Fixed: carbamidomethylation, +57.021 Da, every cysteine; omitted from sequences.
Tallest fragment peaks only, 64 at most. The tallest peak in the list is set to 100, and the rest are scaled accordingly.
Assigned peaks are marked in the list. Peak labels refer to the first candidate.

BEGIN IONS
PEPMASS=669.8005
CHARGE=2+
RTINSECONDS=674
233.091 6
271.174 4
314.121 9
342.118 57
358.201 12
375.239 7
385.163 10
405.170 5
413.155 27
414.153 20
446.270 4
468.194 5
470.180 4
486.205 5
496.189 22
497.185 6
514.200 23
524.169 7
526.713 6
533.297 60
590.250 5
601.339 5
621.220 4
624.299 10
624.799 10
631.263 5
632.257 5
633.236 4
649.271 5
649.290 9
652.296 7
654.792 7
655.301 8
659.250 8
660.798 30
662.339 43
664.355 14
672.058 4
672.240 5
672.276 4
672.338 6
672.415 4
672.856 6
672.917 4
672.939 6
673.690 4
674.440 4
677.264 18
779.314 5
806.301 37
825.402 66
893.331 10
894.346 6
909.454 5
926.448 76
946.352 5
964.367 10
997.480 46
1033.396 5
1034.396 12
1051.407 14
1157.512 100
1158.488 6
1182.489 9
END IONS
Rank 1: unassigned

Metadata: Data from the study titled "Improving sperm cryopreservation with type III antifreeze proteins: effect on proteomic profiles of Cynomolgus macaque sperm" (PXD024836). Washed sperm were sonicated in lysis buffer, and protein was quantified by BCA and digested with trypsin. Peptides were separated on a 25 cm C18 column with a nanoElute UHPLC and analysed label-free on a timsTOF Pro in PASEF mode. Experimental condition: organism: Macaca fascicularis; material: sperm. Enzymatic digestion was performed using trypsin. Data acquired on timsTOF Pro.